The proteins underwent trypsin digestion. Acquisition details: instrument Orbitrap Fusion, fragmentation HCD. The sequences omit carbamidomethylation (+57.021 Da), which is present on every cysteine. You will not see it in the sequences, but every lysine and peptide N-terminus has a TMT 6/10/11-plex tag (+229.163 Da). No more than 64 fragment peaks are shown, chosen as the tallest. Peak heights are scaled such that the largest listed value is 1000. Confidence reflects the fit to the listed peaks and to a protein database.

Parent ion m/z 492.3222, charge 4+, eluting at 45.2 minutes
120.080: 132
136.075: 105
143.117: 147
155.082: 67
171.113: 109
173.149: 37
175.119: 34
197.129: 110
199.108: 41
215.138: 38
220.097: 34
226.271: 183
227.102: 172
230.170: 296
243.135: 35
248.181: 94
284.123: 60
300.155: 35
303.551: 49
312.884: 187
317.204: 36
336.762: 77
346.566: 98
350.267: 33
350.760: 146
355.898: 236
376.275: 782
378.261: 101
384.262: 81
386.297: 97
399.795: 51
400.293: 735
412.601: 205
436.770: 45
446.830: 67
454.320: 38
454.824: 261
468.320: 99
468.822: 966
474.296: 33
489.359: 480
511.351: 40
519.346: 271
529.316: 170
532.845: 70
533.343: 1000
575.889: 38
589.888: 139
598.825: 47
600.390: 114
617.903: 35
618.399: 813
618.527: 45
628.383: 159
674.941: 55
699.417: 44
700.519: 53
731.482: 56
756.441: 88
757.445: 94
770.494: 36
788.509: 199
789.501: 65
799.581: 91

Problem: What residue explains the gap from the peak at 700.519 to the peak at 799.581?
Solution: The gap equals 99.062 and corresponds to valine (V), which has a residue mass of 99.068.

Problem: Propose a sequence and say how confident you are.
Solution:
  KLVHEIGLELK 0.99

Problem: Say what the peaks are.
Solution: b5^2 533.343, b4^2 468.822, y3 618.399, y1 376.275, b3^2 400.293, y2 489.359, intact tag 230.170, b5^3 355.898, b7^3 412.601, y5 788.509, b4^3 312.884, internal-IG-CO 143.117, b2^2 350.760, b6^2 589.888, y3-H2O 600.390, internal-IG 171.113, b3 799.581, y4 731.482, b8^2 674.941, b2 700.519, internal-EI-CO 215.138, y5-H2O 770.494, internal-EIG 300.155, internal-EI 243.135

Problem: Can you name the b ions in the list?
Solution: b2, b3, b4, b5, b6, b7 and b8.